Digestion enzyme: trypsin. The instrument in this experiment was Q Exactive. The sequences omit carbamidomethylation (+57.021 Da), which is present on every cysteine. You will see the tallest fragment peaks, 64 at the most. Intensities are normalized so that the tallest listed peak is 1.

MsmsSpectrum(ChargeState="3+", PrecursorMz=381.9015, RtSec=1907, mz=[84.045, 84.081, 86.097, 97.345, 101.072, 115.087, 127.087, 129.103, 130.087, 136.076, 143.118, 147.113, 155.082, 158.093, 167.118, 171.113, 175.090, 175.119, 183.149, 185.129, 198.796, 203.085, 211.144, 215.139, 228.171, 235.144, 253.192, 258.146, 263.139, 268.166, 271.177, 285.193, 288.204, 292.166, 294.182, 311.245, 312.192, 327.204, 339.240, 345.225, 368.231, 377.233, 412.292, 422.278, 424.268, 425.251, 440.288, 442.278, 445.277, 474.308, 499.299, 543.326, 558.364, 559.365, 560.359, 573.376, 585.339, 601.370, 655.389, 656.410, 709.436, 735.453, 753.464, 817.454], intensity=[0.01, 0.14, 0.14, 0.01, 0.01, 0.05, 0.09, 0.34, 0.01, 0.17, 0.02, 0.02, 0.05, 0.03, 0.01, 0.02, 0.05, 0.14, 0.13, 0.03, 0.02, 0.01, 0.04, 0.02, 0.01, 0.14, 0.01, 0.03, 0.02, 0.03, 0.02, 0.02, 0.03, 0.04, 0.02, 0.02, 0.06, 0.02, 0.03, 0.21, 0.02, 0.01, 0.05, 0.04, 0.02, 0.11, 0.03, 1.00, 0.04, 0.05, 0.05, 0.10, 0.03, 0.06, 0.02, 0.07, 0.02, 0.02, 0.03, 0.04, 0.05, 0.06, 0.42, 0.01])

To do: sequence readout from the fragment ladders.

The precursor ion (m/z 381.9015, charge 3+) has a neutral mass of 1142.683 Da.

y ladder as read from the C-terminus, with water plus a proton (19.018) as the base:
y1 175.119: +156.101 = R
y2 288.204: +113.085 = L/I
y3 345.225: +57.021 = G
y4 442.278: +97.053 = P
y5 543.326: +101.048 = T
y6 656.410: +113.084 = L/I
y7 753.464: +97.054 = P
MH+ exceeds the last y ion by 390.23, corresponding to an unresolved gap

The b ladder begins at 1.007 (a proton) and is read from the N-terminus:
b2 263.139: +262.132 = possibly V + Y
b 601.370: +338.231 = an unresolved gap

Between the cleavages of b 263.139 and y 753.464, by the precursor mass: 128.09 = K

That gives [262.132]KPLTPGLR; these steps do not settle the rest. Read L as L or I.

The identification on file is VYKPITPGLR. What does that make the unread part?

262.132: VY, 262.132 by calculation
Whole peptide: calculated 1142.681 Da, measured 1142.683.

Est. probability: 0.99
Ion assignments: 175.119 is y1; 288.204 is y2; 345.225 is y3; 442.278 is y4; 543.326 is y5; 656.410 is y6; 753.464 is y7; 377.233 is y7²⁺; 263.139 is b2; 601.370 is b5; 158.093 is y1-NH3; 271.177 is y2-NH3; 424.268 is y4-H2O; 425.251 is y4-NH3; 735.453 is y7-H2O; 368.231 is y7-H2O²⁺; 235.144 is a2; 573.376 is a5; 127.087 is internal PG-CO; 143.118 is internal GL-CO; 155.082 is internal PG; 171.113 is internal GL; 183.149 is internal PI-CO; 211.144 is internal PI; 215.139 is internal IT; 268.166 is internal PGL; 292.166 is internal YK; 294.182 is internal PIT-H2O; 312.192 is internal PIT; 339.240 is internal KPI; 440.288 is internal KPIT; 84.081 is K-NH3 immonium; 86.097 is L/I immonium; 136.076 is Y immonium